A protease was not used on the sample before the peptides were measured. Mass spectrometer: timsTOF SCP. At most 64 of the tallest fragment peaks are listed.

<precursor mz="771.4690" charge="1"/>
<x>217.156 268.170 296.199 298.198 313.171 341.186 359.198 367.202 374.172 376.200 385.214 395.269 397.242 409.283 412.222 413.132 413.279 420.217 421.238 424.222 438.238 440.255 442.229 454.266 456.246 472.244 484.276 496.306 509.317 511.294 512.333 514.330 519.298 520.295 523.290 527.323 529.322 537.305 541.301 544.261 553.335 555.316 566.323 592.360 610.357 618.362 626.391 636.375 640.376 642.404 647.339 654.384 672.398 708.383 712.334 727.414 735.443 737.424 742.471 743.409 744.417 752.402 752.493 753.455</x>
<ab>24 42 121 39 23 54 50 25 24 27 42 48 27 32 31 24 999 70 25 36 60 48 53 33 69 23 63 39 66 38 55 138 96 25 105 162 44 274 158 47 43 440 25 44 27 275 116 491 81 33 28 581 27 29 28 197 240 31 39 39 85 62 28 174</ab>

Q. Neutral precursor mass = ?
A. In daltons, 770.462, from (m/z − 1.00728) × 1.

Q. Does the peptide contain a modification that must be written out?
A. No, there is none to report.

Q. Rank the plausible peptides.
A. IGSTPVVV
Estimated probability: 99%
Lower-ranked matches: none in contention

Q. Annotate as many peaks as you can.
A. 217.156 -> y2, 296.199 -> internal PVV, 341.186 -> b4-H2O, 359.198 -> b4, 385.214 -> internal STPV, 395.269 -> y4-H2O, 397.242 -> internal TPVV, 413.279 -> y4, 438.238 -> b5-H2O, 456.246 -> b5, 496.306 -> y5-H2O, 514.330 -> y5, 527.323 -> a6, 537.305 -> b6-H2O, 555.316 -> b6, 626.391 -> a7, 636.375 -> b7-H2O, 640.376 -> y7-H2O, 654.384 -> b7, 753.455 -> p-H2O